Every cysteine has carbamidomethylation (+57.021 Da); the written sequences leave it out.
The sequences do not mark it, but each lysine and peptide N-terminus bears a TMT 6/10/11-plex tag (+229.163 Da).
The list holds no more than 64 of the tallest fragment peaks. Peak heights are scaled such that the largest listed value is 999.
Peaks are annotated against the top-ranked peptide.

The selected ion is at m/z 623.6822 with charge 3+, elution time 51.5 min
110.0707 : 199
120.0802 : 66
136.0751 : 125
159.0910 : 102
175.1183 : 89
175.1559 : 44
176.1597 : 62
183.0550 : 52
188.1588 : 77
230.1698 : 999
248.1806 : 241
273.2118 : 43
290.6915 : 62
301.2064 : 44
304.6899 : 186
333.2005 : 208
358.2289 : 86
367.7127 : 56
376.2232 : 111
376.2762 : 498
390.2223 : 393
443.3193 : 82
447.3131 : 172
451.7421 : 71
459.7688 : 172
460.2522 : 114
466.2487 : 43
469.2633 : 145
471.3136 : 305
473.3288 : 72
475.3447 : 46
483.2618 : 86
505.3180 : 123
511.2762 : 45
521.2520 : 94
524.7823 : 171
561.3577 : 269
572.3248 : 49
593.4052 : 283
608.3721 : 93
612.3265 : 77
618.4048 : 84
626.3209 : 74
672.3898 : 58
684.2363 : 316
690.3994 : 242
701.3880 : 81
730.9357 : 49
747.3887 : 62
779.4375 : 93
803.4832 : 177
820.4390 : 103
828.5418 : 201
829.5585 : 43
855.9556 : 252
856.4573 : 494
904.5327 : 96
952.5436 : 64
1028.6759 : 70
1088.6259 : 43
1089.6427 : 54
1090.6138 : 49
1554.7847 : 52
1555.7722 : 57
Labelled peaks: 376.28: y1 +K; 447.31: y2 +A; 561.36: y3 +N; 690.40: y4 +E; 803.48: y5 +L; 904.53: y6 +T; 1090.61: y7 +W; 301.21: b1 +A; 358.23: b2 +G; 471.31: b3 +L; 608.37: b4 +H; 304.69: b4++; 333.20: b5++ +G; 779.44: b6 +N; 390.22: b6++; 483.26: b7++ +W; 747.39: b12++; 672.39: y4-H2O; 524.78: b8-H2O++; 273.21: a1; 443.32: a3; 110.07: Imm-H; 159.09: Imm-W; 230.17: cleaved tag
Ranking:
- AGLHGNWTLENAK [very high, 99%]
Modified residues: only the fixed ones | Elemental formula: C78[13C]8H135N21[15N]2O23 | Monoisotopic mass: 1868.0310 Da | Mass error: -3.3 ppm | Bond coverage: 12 of 12 | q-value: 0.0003 | Cleavage: one end was not made by the enzyme

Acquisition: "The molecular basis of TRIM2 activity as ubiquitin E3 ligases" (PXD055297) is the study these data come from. The study's record names Homo sapiens and Mus musculus. The sample: method: TMT isobaric labelling, high pH reversed-phase fractionation, nanoLC-MS/MS DDA; fraction: fraction 3. The protein sample was treated with trypsin for digestion. Fragmentation by HCD.